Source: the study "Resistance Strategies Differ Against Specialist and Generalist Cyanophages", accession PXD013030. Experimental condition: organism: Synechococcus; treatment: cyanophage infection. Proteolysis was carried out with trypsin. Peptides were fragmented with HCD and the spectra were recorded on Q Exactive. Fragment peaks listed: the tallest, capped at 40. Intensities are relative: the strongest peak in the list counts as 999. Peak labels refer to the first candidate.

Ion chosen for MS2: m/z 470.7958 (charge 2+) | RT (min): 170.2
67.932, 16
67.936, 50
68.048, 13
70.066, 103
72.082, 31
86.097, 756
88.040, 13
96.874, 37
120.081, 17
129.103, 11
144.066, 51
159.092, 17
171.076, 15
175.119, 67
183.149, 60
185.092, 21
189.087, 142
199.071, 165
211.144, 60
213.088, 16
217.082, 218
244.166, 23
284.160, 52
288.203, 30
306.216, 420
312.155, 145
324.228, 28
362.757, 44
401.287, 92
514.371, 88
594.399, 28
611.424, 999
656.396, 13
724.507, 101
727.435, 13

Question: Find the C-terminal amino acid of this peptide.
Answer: R = arginine.

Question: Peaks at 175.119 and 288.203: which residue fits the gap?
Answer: The interval measures 113.084 and matches leucine or isoleucine (L/I), residue mass 113.084.

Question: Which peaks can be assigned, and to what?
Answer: 175.119 -> y1, 288.203 -> y2, 401.287 -> y3, 514.371 -> y4, 611.424 -> y5, 306.216 -> y5²⁺, 724.507 -> y6, 362.757 -> y6²⁺, 217.082 -> b2, 594.399 -> y5-NH3, 199.071 -> b2-H2O, 312.155 -> b3-H2O, 88.040 -> a1, 189.087 -> a2, 183.149 -> internal LP-CO, 211.144 -> internal LP, 324.228 -> internal LPL, 70.066 -> imm. P, 86.097 -> imm. L/I

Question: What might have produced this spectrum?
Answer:
1. DTLPLLLR - confident, 99%

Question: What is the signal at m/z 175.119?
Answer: The annotation at m/z 175.119 is y1, which stands for the last residue (R), charge 1+.

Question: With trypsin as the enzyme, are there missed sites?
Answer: There are none.

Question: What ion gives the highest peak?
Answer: The peak at m/z 611.424 is the ion y5, which here means the last 5 residues (PLLLR), charge 1+.